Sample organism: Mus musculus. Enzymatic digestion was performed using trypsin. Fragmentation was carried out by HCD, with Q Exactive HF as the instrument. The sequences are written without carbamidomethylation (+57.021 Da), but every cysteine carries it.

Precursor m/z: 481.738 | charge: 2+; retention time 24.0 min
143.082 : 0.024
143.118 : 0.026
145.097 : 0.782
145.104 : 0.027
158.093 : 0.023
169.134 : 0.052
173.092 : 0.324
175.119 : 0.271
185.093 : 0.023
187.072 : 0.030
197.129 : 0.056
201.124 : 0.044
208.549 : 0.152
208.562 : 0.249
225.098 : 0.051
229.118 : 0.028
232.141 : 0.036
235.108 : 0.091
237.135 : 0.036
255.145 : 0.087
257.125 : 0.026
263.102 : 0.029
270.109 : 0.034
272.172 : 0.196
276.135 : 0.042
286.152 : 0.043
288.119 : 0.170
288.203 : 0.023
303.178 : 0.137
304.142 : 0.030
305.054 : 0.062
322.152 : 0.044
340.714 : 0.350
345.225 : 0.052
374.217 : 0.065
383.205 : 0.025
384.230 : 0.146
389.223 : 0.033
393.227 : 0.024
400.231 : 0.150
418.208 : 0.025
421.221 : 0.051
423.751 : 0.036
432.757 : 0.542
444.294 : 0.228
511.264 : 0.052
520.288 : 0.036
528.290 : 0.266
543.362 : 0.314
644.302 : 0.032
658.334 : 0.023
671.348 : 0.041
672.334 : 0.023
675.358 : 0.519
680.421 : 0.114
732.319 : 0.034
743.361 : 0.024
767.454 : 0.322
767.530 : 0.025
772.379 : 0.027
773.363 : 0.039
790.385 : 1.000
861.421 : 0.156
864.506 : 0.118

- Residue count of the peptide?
  Peptide length = 8 residues.

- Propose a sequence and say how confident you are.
  TADFQQPR
Confidence: near certain

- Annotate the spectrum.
  145.097 a2, 158.093 y1-NH3, 173.092 b2, 175.119 y1, 187.072 internal-AD, 235.108 internal-DF-CO, 255.145 y2-NH3, 257.125 internal-QQ, 263.102 internal-DF, 270.109 b3-H2O, 272.172 y2, 276.135 internal-FQ, 288.119 b3, 383.205 y3-NH3, 400.231 y3, 511.264 y4-NH3, 528.290 y4, 658.334 y5-NH3, 675.358 y5, 772.379 y6-H2O, 773.363 y6-NH3, 790.385 y6, 861.421 y7

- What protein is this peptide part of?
  Serine protease inhibitor A3N (Serpina3n, Q91WP6), residues 165 to 172 (other genes whose proteins hold it: 1).

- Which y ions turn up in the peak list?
  y1, y2, y3, y4, y5, y6 and y7.

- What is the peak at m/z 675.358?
  The m/z 675.358 peak is y5, meaning the last 5 residues (FQQPR), charge 1+.